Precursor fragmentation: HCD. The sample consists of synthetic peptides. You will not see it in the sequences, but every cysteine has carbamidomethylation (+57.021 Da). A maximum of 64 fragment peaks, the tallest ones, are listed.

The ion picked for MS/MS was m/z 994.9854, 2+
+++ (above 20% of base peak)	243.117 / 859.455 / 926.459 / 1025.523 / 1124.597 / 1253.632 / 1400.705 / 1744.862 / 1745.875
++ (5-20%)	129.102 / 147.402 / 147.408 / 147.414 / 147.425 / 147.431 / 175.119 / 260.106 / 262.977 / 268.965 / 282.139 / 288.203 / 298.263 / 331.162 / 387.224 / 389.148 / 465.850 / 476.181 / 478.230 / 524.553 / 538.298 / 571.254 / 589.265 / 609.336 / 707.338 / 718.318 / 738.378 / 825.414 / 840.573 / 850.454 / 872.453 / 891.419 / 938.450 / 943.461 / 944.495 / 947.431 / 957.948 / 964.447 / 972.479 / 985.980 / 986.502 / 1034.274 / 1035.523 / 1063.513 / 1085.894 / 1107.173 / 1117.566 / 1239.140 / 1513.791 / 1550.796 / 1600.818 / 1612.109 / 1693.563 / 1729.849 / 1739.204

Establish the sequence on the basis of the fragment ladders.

The neutral mass of the precursor (m/z 994.9854, 2+) is 1987.956 Da.

y-ion ladder, read starting at the C-terminus, from H2O plus a proton (19.018):
y1 175.119: +156.101 = R
y2 288.203: +113.084 = L/I
y4 538.298: +250.095 = possibly S + Y (order not shown)
y5 609.336: +71.038 = A
y6 738.378: +129.042 = E
y7 825.414: +87.036 = S
y8 926.459: +101.045 = T
y9 1025.523: +99.064 = V
y10 1124.597: +99.074 = V
y11 1253.632: +129.035 = E
y12 1400.705: +147.073 = F
y13 1513.791: +113.086 = L/I
y14 1600.818: +87.027 = S
y15 1729.849: +129.031 = E
Last y -> MH+ (whole peptide): 259.11 = possibly C(+57.02) + V, or M + Q (order not shown)

Here is the b series, read from the N-terminus and starting from a proton (1.007):
b2 260.106: +259.099 = possibly C(+57.02) + V, or M + Q (order not shown)
b3 389.148: +129.042 = E
b4 476.181: +87.033 = S
b5 589.265: +113.084 = L/I
b(n) 964.447: +375.182 = a gap, not read here
b(n) 1063.513: +99.066 = V

Sequence with mass gaps: <gap 259.099>ESLFEVVTSEA<gap 250.095>LR. L stands for leucine or isoleucine, which have the same mass.

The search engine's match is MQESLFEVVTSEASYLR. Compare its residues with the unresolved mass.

Gap 259.099 -> MQ (259.099)
Gap 250.095 -> SY (250.095)
Whole peptide: calculated 1987.956 Da, measured 1987.956.

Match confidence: confident, 99%
Peak assignments:
- y_1+, 175.119
- b_2+, 260.106
- y_2+, 288.203
- VVTS internal, 387.224
- b_3+, 389.148
- b_4+, 476.181
- y_4+, 538.298
- b_5-H2O+, 571.254
- b_5+, 589.265
- y_5+, 609.336
- b_6-H2O+, 718.318
- y_6+, 738.378
- y_7+, 825.414
- y_8+, 926.459
- b_8+, 964.447
- prec-H2O++, 985.980
- y_9+, 1025.523
- a_9+, 1035.523
- b_9+, 1063.513
- y_10+, 1124.597
- y_11+, 1253.632
- y_12+, 1400.705
- y_13+, 1513.791
- y_14+, 1600.818
- y_15+, 1729.849